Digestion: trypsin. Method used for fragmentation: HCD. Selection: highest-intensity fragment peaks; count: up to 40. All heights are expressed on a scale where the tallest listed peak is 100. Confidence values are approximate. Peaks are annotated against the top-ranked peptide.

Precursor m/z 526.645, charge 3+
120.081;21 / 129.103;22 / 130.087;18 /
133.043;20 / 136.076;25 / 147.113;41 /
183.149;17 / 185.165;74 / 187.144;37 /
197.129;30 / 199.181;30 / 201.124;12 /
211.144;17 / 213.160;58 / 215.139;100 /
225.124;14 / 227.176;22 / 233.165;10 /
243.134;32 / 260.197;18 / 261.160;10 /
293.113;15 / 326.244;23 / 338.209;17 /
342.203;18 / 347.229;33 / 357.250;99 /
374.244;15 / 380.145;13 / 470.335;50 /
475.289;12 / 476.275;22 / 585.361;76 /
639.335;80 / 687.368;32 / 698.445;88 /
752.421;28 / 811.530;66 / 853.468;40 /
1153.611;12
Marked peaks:
| m/z | ion |
|---|---|
| 147.113 | y1 +K |
| 260.197 | y2 +L |
| 347.229 | y3 +S |
| 476.275 | y4 +E |
| 639.335 | y5 +Y |
| 752.421 | y6 +L |
| 853.468 | y7 +T |
| 1153.611 | y11 |
| 213.160 | b2 +IV |
| 326.244 | b3 +L |
| 129.103 | y1-H2O |
| 130.087 | y1-NH3 |
| 185.165 | a2 |
| 380.145 | int YES |
| 136.076 | Imm-Y |
Candidates:
1. IVLVGSGVTLYESLK (very high)
Modifications: none
Chemical formula: C73H124N16O22
Monoisotopic mass: 1576.9076 Da
Explained intensity: 37%
Observed mass: 1576.913 Da
Order not fixed by the main ion series: I1-V2, G5-V8
Likely co-fragmented peptide: ELLLDLPIK [z=2] - b2 243.134, y3 357.250, y4 470.335, y5 585.361, y6 698.445, y7 811.530